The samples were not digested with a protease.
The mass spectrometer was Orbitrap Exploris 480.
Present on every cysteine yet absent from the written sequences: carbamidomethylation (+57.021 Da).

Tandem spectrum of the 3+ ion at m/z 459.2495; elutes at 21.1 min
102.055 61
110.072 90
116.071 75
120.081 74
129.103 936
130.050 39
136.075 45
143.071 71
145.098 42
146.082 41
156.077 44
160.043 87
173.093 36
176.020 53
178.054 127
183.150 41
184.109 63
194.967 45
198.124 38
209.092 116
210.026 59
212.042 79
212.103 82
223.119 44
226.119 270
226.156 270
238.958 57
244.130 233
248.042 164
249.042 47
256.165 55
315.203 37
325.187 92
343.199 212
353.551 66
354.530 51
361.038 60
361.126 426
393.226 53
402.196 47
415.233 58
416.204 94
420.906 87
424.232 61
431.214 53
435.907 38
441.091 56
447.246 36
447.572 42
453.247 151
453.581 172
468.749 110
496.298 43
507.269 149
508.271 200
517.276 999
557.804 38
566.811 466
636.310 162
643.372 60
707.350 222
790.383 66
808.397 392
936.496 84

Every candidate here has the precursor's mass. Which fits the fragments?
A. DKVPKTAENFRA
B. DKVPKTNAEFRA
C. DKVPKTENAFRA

The peptide is DKVPKTAENFRA (A). Matched b and y ions stand at 11 for A, 9 for B and 9 for C.

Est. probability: 99%
Peaks accounted for: 393.226 is y3 +FRA, 507.269 is y4 +N, 636.310 is y5 +E, 707.350 is y6 +A, 808.397 is y7 +T, 936.496 is y8 +K, 468.749 is y8++, 517.276 is y9++ +P, 566.811 is y10++ +V, 420.906 is y11+++ +K, 244.130 is b2 +DK, 343.199 is b3 +V, 790.383 is y7-H2O, 508.271 is y9-H2O++, 557.804 is y10-H2O++, 226.119 is b2-H2O, 325.187 is b3-H2O, 315.203 is a3, 453.247 is prec-H2O+++, 145.098 is int. TA-CO, 173.093 is int. TA, 226.156 is int. PK, 102.055 is Imm-E, 120.081 is Imm-F, 453.581 is prec-H2O+++ M+1